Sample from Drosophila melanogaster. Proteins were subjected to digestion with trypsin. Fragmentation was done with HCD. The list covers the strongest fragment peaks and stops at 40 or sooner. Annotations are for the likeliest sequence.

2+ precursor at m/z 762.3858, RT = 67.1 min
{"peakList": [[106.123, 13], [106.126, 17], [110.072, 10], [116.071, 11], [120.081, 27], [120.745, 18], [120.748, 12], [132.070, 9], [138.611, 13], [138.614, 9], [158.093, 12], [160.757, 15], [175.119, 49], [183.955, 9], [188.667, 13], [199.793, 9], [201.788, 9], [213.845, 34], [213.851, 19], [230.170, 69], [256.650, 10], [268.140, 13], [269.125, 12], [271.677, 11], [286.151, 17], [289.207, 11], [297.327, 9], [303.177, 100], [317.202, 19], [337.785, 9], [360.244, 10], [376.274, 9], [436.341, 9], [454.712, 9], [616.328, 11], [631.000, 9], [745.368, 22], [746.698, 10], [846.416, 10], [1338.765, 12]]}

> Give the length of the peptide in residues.
A total of 12 residues.

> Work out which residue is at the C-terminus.
Arginine (R).

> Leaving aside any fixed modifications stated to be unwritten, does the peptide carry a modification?
Yes, namely a TMT 6/10/11-plex tag on the N-terminus.

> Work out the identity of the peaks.
Imm-F	120.081
y1-NH3	158.093
y1	175.119
whole tag	230.170
y2-NH3	286.151
a1	289.207
y2	303.177
b1	317.202
a2	360.244
b5	616.328
b6	745.368
b7	846.416

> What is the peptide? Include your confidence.
[TMT6plex]-SAGNGETLFDQR
How sure: confident